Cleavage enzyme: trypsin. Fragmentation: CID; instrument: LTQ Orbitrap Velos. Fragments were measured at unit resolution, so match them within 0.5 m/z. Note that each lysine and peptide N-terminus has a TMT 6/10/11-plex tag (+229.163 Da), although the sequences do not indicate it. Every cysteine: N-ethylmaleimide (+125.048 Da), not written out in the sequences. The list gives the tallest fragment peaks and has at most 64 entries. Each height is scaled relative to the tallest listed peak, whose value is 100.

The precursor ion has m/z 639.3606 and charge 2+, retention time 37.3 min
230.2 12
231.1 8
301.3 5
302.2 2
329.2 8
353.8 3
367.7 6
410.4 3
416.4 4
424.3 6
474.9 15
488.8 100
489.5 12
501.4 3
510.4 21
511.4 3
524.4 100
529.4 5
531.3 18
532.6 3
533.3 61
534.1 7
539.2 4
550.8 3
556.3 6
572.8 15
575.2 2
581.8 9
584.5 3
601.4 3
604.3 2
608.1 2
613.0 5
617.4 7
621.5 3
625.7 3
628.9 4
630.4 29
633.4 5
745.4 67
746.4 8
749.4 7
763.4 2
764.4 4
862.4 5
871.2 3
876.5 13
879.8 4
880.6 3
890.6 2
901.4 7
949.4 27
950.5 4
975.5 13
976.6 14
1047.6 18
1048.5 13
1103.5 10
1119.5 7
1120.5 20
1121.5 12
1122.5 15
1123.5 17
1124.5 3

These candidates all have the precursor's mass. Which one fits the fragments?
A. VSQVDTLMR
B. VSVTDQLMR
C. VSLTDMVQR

C
In terms of matched b and y ions, the counts are 7 for A, 7 for B and 13 for C.

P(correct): 99%
Ions assigned: [(533.3, "y4"), (749.4, "y6"), (862.4, "y7"), (949.4, "y8"), (329.2, "b1"), (529.4, "b3"), (745.4, "b5"), (876.5, "b6"), (975.5, "b7"), (1103.5, "b8"), (301.3, "a1"), (501.4, "a3"), (534.1, "y4+i"), (746.4, "b5+i"), (950.5, "y8+i")]